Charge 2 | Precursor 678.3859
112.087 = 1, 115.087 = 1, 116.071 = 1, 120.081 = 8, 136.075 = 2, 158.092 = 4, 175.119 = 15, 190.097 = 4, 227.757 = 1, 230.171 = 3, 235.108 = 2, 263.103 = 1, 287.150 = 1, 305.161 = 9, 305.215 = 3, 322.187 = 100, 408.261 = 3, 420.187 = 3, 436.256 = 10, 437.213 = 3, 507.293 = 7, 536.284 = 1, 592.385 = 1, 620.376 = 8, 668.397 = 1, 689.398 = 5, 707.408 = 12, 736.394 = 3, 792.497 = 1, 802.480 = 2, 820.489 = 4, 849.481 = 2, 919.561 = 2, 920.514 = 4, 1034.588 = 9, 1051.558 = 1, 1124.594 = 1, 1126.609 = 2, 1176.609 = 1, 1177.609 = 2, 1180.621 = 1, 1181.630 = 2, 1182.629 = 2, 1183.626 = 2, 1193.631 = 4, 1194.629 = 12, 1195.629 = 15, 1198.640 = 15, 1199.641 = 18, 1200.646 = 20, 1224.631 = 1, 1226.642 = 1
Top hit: [+304.2071]-MALSIVDFR
Posterior probability: 0.99
Molecular formula: C55[13C]7H103N13[15N]2O16S; Calculated monoisotopic mass: 1354.7603 Da; Mass error: -2.3 ppm; Share of listed intensity explained: 65%; Bond coverage: 8 of 8; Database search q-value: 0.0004; From protein: Endonuclease/exonuclease/phosphatase family domain-containing protein 1 (EEPD1, Q7L9B9); Taxon: Homo sapiens; Observed mass: 1354.757 Da
Fragment annotation:
112.087 = 1 R-NH3 immonium, 115.087 = 1 ?, 116.071 = 1 ?, 120.081 = 8 F immonium, 136.075 = 2 ?, 158.092 = 4 y1-NH3, 175.119 = 15 y1, 190.097 = 4 ?, 227.757 = 1 ?, 230.171 = 3 ?, 235.108 = 2 int. DF-CO, 263.103 = 1 int. DF, 287.150 = 1 ?, 305.161 = 9 y2-NH3, 305.215 = 3 tag ion, 322.187 = 100 y2, 408.261 = 3 a1, 420.187 = 3 y3-NH3, 436.256 = 10 b1, 437.213 = 3 y3, 507.293 = 7 b2, 536.284 = 1 y4, 592.385 = 1 a3, 620.376 = 8 b3, 668.397 = 1 ?, 689.398 = 5 b4-H2O, 707.408 = 12 b4, 736.394 = 3 y6, 792.497 = 1 a5, 802.480 = 2 b5-H2O, 820.489 = 4 b5, 849.481 = 2 y7, 919.561 = 2 b6, 920.514 = 4 y8, 1034.588 = 9 b7, 1051.558 = 1 ?, 1124.594 = 1 ?, 1126.609 = 2 ?, 1176.609 = 1 ?, 1177.609 = 2 ?, 1180.621 = 1 ?, 1181.630 = 2 ?, 1182.629 = 2 ?, 1183.626 = 2 ?, 1193.631 = 4 ?, 1194.629 = 12 ?, 1195.629 = 15 ?, 1198.640 = 15 ?, 1199.641 = 18 ?, 1200.646 = 20 ?, 1224.631 = 1 ?, 1226.642 = 1 ?

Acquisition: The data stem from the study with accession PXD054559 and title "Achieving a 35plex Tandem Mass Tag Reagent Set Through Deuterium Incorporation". Origin (species): Homo sapiens. Conditions of this sample: material: cells. Enzymatic digestion was performed using trypsin. Acquired with HCD fragmentation.